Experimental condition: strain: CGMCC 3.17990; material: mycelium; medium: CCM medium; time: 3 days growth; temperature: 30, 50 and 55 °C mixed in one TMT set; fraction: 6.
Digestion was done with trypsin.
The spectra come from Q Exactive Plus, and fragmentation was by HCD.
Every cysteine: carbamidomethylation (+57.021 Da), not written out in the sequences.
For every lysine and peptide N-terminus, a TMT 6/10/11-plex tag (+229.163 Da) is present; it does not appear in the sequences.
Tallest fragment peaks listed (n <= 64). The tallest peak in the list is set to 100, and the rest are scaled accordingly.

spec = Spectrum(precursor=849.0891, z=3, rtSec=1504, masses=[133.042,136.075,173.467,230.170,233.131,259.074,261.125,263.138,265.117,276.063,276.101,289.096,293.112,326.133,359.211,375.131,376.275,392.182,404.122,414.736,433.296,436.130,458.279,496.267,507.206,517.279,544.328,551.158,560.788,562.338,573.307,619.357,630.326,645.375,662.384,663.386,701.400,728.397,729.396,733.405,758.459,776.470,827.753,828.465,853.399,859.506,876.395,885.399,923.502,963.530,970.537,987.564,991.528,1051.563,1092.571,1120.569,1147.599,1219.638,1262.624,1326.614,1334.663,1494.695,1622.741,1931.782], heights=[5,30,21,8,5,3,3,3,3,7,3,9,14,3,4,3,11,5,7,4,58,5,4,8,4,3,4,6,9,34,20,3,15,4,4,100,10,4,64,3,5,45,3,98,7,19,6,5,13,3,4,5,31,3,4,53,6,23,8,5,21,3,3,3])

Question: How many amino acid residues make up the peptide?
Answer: It has 18 residues.

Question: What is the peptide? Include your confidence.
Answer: EVDGVVYEVDCQM[Oxidation]ITEGK
Posterior probability: 99%

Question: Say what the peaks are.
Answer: 663.386 y4, 828.465 b6, 729.396 b5, 433.296 y2, 1120.569 b8, 776.470 y5, 562.338 y3, 991.528 b7, 136.075 Y immonium, 1219.638 b9, 1334.663 b10, 573.307 b3, 859.506 y6-CH4SO, 630.326 b4, 293.112 int(YE), 923.502 y6, 376.275 y1, 701.400 a5, 289.096 int(CQ), 230.170 tag ion, 1262.624 y9-CH4SO, 276.063 int(DC), 404.122 int(DCQ), 1147.599 y8-CH4SO, 551.158 int(DCQM[Oxidation]), 392.182 int(VYE), 436.130 int(CQM[Oxidation]), 987.564 y7-CH4SO, 133.042 C(cam) immonium, 1326.614 y9, 758.459 y5-H2O, 233.131 int(M[Oxidation]I-CO), 507.206 int(YEVD), 645.375 y4-H2O, 359.211 b1, 458.279 b2, 1092.571 a8, 544.328 y3-H2O, 517.279 y7-H2O 2+, 261.125 int(M[Oxidation]I), 963.530 a7, 276.101 int(QM[Oxidation]), 1494.695 b11, 263.138 int(VY), 265.117 int(YE-CO), 1051.563 y7, 827.753 prec-CH4SO 3+, 375.131 int(VDC), 1622.741 b12